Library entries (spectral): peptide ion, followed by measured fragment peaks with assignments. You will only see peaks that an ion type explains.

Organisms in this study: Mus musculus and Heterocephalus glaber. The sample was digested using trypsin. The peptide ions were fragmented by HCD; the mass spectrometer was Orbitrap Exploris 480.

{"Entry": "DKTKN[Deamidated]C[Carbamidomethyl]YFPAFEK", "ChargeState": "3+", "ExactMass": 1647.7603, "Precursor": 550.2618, "peaks": [[120.081, 49, "F immonium"], [129.102, 44, "y1-H2O"], [130.086, 9, "y1-NH3"], [136.076, 22, "Y immonium"], [141.103, 5, "int. PA-CO"], [147.113, 14, "y1"], [169.097, 15, "int. PA"], [226.119, 10, "b2-H2O"], [230.150, 4, "int. KT"], [244.130, 6, "b2"], [245.129, 3, "int. FP"], [258.145, 9, "y2-H2O"], [276.156, 11, "y2"], [277.118, 5, "int. FE"], [296.161, 22, "y5++"], [316.166, 14, "int. FPA"], [327.168, 4, "b3-H2O"], [345.181, 3, "b3"], [369.697, 3, "y6++"], [423.224, 26, "y3"], [439.131, 6, "int. N[Deamidated]C[Carbamidomethyl]Y"], [445.209, 18, "int. PAFE"], [456.202, 5, "b7++"], [494.263, 22, "y4"], [573.308, 4, "y5-H2O"], [591.314, 100, "y5"], [738.384, 20, "y6"], [748.338, 6, "b6"], [894.375, 4, "b7-NH3"], [901.439, 5, "y7"], [911.398, 12, "b7"], [1058.469, 6, "b8"], [1176.508, 6, "y9"]]}
Confidence: 99%